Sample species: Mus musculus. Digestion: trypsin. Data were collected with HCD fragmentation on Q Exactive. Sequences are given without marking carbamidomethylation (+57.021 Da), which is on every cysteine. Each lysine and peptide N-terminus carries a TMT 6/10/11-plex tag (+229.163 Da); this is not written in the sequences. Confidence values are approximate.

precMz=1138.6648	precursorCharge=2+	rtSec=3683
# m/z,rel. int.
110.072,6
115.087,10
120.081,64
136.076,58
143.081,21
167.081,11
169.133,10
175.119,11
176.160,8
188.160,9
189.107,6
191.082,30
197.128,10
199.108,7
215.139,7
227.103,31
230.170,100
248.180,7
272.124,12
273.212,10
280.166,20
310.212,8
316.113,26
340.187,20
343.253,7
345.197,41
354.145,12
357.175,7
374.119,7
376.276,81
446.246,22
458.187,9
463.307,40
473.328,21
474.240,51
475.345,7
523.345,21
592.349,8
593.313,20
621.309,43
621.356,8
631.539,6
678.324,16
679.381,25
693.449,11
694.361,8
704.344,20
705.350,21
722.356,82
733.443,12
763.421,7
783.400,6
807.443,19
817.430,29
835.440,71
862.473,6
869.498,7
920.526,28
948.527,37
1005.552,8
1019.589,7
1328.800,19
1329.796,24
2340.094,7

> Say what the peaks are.
120.08: immonium F, 169.13: internal-PV-CO, 197.13: internal-PV, 215.14: internal-TI, 230.17: intact tag, 310.21: internal-IPV, 345.20: b1, 376.28: y1, 446.25: a2, 463.31: y2, 474.24: b2, 592.35: y3, 593.31: a3, 621.31: b3, 679.38: y4, 694.36: a4, 704.34: b4-H2O, 722.36: b4, 807.44: a5, 817.43: b5-H2O, 835.44: b5, 920.53: y7, 948.53: b6, 1019.59: y8, 1328.80: y11, 1329.80: y11 13C

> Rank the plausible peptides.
{"DEFTIIPVLVGALSESK": "99%"}

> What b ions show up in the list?
b1, b2, b3, b4, b5 and b6.

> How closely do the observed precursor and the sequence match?
The theoretical m/z is 1138.6613, which gives an error of +3.1 ppm.

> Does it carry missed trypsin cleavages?
It has none.